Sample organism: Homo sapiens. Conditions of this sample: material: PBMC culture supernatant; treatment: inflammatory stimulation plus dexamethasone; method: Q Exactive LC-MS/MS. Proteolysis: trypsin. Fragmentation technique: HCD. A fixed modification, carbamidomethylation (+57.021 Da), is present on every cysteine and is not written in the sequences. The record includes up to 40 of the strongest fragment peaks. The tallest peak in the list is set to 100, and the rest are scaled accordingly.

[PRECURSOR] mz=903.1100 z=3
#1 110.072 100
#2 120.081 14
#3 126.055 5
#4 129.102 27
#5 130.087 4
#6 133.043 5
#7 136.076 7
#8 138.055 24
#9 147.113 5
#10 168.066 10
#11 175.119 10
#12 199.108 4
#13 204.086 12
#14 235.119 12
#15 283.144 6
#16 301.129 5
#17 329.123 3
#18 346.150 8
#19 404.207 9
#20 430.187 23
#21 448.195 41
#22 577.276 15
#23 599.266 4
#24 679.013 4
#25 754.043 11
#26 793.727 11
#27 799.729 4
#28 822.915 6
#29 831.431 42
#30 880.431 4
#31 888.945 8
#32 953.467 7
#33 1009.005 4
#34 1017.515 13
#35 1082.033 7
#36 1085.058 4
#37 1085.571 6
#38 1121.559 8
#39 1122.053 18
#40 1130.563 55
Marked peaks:
  110.072 immonium H
  120.081 immonium F
  133.043 immonium C(cam)
  136.076 immonium Y
  175.119 y1
  235.119 int. HP
  283.144 a2
  301.129 int. YH
  430.187 b3-H2O
  448.195 b3
  577.276 y4
  599.266 int. PEKED
  754.043 y18 3+
  799.729 y19 3+
  822.915 y13-NH3 2+
  831.431 y13 2+
  880.431 y14-NH3 2+
  888.945 y14 2+
  953.467 y15 2+
  1009.005 y16-NH3 2+
  1017.515 y16 2+
  1082.033 y17 2+
Assignment: FYHPEKEDGKLNKLCRDELCR - high, 90%
Modifications: only the fixed ones
Precursor error: +2.8 ppm
Share of listed intensity explained: 62%
Source protein: Complement C3 (C3, P01024)
Residues: 1492-1512
Precursor neutral mass: 2706.308 Da
Stretches of unproven order: F1-Y2, G9-D17, E18-C20